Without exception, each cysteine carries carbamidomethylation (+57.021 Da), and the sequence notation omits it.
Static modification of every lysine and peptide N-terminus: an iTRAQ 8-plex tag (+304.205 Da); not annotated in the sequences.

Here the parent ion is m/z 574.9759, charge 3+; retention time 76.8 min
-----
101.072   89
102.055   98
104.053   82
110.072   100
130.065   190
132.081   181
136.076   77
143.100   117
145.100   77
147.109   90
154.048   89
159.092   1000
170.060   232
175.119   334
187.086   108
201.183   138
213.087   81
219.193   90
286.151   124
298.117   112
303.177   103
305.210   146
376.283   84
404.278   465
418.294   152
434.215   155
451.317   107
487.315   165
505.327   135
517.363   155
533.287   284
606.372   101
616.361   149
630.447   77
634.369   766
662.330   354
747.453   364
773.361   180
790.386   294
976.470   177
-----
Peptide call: VTEIWQEVMQR - 99%
Modified residues: only the fixed ones
Elemental formula: C69[13C]7H123N20[15N]O22S
Calculated monoisotopic mass: 1721.9077 Da
Share of listed intensity explained: 72%
Backbone bonds with an ion: 10 of 10
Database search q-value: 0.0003
Precursor neutral mass: 1721.906 Da
Fragment assignments: [(101.07, "imm. Q"), (102.06, "imm. E"), (104.05, "imm. M"), (159.09, "imm. W"), (175.12, "y1"), (286.15, "y2-17"), (303.18, "y2"), (305.21, "whole tag"), (376.28, "a1"), (404.28, "b1"), (434.22, "y3"), (487.32, "b2-18"), (505.33, "b2"), (533.29, "y4"), (606.37, "a3"), (616.36, "b3-18"), (634.37, "b3"), (662.33, "y5"), (747.45, "b4"), (773.36, "y6-17"), (790.39, "y6"), (976.47, "y7")]

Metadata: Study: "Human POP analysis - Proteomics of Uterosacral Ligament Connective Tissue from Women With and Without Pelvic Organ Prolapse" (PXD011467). The sample is from Homo sapiens. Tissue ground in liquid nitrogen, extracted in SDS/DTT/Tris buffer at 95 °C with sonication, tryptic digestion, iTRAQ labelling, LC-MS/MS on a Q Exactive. Conditions of this sample: material: uterosacral ligament connective tissue. The peptides result from digestion with trypsin. For these measurements the instrument was Q Exactive.